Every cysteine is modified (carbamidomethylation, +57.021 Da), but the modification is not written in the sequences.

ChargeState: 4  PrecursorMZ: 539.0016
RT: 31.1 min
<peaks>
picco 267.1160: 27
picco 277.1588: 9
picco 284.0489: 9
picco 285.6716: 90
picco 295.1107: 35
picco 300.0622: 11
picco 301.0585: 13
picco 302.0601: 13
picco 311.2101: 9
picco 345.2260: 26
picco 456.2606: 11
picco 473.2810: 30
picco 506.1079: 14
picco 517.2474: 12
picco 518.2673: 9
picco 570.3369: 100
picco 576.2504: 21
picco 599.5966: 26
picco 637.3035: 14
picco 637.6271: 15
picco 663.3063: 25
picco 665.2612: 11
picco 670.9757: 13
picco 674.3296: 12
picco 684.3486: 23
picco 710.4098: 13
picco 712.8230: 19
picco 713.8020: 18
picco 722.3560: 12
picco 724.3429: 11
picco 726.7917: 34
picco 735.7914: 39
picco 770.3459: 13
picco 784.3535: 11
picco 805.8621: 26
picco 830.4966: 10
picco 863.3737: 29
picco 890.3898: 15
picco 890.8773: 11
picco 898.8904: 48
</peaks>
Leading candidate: AATLADADVDAMTEGLPQGLR with a calcium ion in place of two protons (+37.947 Da); the site is not settled, 0.40
Fragment matches:
- 277.16: y5-NH3++
- 285.67: y5++
- 345.23: y3+
- 456.26: y4-NH3+
- 473.28: y4+
- 570.34: y5+
- 663.31: y12++
- 712.82: y13++
- 770.35: y14++
- 805.86: y15++
- 863.37: y16++
- 890.39: y17-NH3++
- 898.89: y17++

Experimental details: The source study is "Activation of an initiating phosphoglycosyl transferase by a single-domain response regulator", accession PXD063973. The sample derives from Myxococcus xanthus DK 1622. Sample conditions: strain: DK1622 background; material: cells. Digestion enzyme: trypsin. Instrument and fragmentation method: Orbitrap Exploris 480, HCD.